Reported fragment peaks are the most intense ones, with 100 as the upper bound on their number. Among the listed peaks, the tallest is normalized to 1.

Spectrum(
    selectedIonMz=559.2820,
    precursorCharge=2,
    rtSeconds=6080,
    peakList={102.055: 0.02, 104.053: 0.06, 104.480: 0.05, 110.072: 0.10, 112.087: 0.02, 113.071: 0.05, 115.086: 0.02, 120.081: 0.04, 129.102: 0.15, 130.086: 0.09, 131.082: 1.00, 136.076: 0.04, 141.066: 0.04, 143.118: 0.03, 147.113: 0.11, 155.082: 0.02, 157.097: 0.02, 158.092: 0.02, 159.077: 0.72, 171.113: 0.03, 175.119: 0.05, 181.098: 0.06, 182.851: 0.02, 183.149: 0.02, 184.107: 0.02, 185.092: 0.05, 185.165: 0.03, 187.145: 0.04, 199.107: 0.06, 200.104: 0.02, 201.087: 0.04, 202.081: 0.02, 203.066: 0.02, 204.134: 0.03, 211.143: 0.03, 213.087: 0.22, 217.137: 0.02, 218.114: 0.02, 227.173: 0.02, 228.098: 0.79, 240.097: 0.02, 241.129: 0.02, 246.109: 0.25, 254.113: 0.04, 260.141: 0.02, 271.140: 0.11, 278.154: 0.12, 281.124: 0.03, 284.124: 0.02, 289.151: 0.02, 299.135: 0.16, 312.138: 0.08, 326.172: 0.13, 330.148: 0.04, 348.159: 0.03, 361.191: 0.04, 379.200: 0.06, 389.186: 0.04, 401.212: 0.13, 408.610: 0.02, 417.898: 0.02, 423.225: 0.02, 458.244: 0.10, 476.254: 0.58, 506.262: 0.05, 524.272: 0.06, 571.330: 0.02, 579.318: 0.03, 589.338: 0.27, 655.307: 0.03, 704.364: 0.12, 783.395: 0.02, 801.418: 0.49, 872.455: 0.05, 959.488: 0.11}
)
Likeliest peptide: SASAPDLPTMK [99%]
Modified residues: none | Molecular formula: C47H80N12O17S | Monoisotopic mass: 1116.5485 Da | Matched intensity: 84% | Bonds covered: 9 of 10 | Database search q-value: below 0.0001 | Protein match: Tripartite tricarboxylate transporter family receptor (L490_1500, A0ABR4R8Y7) | Protein's organism: Bordetella bronchiseptica | Precursor neutral mass: 1116.549 Da | Order taken from the database: S1-A2
Fragment ions:
Imm-M 104.053
y1-H2O 129.102
y1-NH3 130.086
a2 131.082
b2-H2O 141.066
y1 147.113
b2 159.077
PT-CO internal 171.113
PT-H2O internal 181.098
LP-CO internal 183.149
PD-CO internal 185.092
PT internal 199.107
LP internal 211.143
PD internal 213.087
a3 218.114
b3-H2O 228.098
b3 246.109
y2-H2O 260.141
y2 278.154
APD internal 284.124
b4-H2O 299.135
PTM-H2O internal 312.138
PDL internal 326.172
PTM internal 330.148
y3-H2O 361.191
y3 379.200
y7 2+ 401.212
PDLP internal 423.225
y4-H2O 458.244
y4 476.254
PDLPT internal 524.272
y5-H2O 571.330
y5 589.338
y6 704.364
y7 801.418
y8 872.455
y9 959.488

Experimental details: In terms of species, the sample is from Bordetella bronchiseptica. The sample: material: cells; medium: Stainer-Scholte medium. Digestion protease: trypsin. Source instrument: Q Exactive.